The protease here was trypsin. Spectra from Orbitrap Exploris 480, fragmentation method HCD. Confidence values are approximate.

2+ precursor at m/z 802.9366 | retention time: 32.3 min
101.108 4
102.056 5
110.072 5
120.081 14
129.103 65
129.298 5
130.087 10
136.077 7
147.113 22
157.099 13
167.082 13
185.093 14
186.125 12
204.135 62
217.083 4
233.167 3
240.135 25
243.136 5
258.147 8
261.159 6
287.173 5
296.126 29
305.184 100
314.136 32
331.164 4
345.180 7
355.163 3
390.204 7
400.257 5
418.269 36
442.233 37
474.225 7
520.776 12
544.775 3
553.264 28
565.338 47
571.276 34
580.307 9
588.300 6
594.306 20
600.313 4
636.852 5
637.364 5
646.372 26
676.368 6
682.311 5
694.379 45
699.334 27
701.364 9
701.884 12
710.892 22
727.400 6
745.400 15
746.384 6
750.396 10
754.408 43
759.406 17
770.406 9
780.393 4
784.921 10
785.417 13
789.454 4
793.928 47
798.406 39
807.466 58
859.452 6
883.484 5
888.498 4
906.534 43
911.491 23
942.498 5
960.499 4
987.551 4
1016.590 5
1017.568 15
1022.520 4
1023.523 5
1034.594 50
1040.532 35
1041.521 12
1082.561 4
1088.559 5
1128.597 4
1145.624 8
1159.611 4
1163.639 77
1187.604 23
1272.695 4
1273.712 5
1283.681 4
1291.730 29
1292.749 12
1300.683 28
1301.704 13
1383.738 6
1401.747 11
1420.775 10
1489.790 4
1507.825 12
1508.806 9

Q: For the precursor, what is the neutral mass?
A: 1603.859 Da, obtained as 2 × (m/z − 1.00728).

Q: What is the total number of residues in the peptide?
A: 14 residues in total.

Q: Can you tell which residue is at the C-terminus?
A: Lysine, K.

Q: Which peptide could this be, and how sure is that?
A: PSEKEQVLEFLTGK 0.99

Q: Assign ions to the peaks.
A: y1 147.113 | y2 204.135 | y3 305.184 | y4 418.269 | y5 565.338 | y6 694.379 | y7 807.466 | y8 906.534 | y9 1034.594 | y10 1163.639 | y11 1291.730 | y11++ 646.372 | y12 1420.775 | y12++ 710.892 | y13++ 754.408 | b2 185.093 | b3 314.136 | b4 442.233 | b5 571.276 | b6 699.334 | b7 798.406 | b8 911.491 | b9 1040.532 | b10 1187.604 | b10++ 594.306 | b11 1300.683 | b12 1401.747 | b12++ 701.364 | y1-H2O 129.103 | y1-NH3 130.087 | y2-H2O 186.125 | y3-H2O 287.173 | y4-H2O 400.257 | y6-H2O 676.368 | y7-H2O 789.454 | y9-H2O 1016.590 | y9-NH3 1017.568 | y10-H2O 1145.624 | y11-H2O 1273.712 | y11-H2O++ 637.364 | y12-H2O++ 701.884 | y13-H2O 1489.790 | y13-H2O++ 745.400 | b2-H2O 167.082 | b3-H2O 296.126 | b5-H2O 553.264 | b6-NH3 682.311 | b7-H2O 780.393 | b9-H2O 1022.520 | a2 157.099 | a7 770.406 | a10 1159.611 | a11 1272.695 | precursor-H2O++ 793.928 | int SE 217.083 | int FL-CO 233.167 | int EK-H2O 240.135 | int LE 243.136 | int EK 258.147 | int FL 261.159 | int SEK 345.180 | int LEF 390.204 | int SEKE 474.225 | K immonium 101.108 | E immonium 102.056 | F immonium 120.081 | b9-H2O isotope 1023.523

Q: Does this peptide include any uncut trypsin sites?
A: 1 in total, after K4.

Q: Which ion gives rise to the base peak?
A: Peak at m/z 305.184, assigned y3: the last 3 residues (TGK), charge 1+.